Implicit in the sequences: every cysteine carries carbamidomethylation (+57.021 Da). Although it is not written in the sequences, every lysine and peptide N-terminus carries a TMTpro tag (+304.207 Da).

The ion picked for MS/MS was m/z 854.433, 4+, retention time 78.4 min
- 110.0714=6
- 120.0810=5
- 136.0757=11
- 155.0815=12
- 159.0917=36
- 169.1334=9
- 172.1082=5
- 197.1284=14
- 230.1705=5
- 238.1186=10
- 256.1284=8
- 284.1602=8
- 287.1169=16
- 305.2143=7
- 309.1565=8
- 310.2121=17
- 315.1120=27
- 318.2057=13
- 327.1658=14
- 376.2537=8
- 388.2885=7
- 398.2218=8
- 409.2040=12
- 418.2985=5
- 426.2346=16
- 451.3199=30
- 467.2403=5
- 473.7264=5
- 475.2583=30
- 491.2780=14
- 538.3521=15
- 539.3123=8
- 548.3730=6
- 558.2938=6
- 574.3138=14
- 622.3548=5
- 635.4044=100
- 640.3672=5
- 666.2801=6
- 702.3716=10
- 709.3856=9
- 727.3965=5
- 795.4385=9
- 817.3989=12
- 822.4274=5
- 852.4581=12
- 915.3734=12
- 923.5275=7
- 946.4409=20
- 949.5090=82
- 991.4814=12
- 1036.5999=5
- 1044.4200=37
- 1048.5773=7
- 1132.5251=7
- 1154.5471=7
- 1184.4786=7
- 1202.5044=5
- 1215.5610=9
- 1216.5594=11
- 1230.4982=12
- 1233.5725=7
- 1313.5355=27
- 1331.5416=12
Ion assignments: 451.3199 (y1), 538.3521 (y2), 635.4044 (y3), 318.2057 (y3++), 795.4385 (y4), 398.2218 (y4++), 852.4581 (y5), 949.5090 (y6), 475.2583 (y6++), 1048.5773 (y7), 376.2537 (b1), 491.2780 (b2), 915.3734 (b5), 1044.4200 (b6), 1230.4982 (b7), 1331.5416 (b8), 622.3548 (y9-NH3++), 574.3138 (b3-H3PO4), 702.3716 (b4-H3PO4), 817.3989 (b5-H3PO4), 946.4409 (b6-H3PO4), 1132.5251 (b7-H3PO4), 1233.5725 (b8-H3PO4), 1313.5355 (b8-H2O), 1202.5044 (a7), 155.0815 (int(PG)), 169.1334 (int(PV-CO)), 197.1284 (int(PV)), 238.1186 (int(TPG-H2O)), 256.1284 (int(TPG)), 284.1602 (int(SPV)), 310.2121 (int(PVL)), 315.1120 (int(PGC)), 327.1658 (int(PGTA)), 426.2346 (int(PGTAV)), 159.0917 (imm. W), 305.2143 (cleaved tag)
Match: ADT(ph)QDEWTPGTAVLTSPVLVPGCPSK
Match confidence: high
Modified residues: phosphorylation on T3 | Chemical formula: C135[13C]14H239N32[15N]4O50PS | Monoisotopic mass: 3413.7075 Da | Intensity explained: 78% | Source protein: Methyl-CpG-binding domain protein 1 (MBD1, Q9UIS9) | Residues: 503-528 | Taxon: Homo sapiens | Precursor neutral mass: 3413.703 Da

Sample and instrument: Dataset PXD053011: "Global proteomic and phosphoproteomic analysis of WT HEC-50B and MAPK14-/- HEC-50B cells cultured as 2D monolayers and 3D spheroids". Organism: Homo sapiens. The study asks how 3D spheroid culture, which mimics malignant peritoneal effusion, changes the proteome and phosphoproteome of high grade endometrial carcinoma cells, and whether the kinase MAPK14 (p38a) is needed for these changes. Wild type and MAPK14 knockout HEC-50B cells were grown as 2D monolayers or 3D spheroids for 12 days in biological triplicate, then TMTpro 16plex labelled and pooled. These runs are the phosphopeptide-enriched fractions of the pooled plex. Conditions of this sample: strain: HEC-50B; material: cells; time: 12 days culture; extract: phosphopeptides (Fe-NTA enrichment); mixed conditions: wild type and MAPK14 knockout, 2D monolayer and 3D spheroid; fraction: 1. Proteins were proteolysed with trypsin. Instrument: Orbitrap Exploris 480; fragmentation: HCD.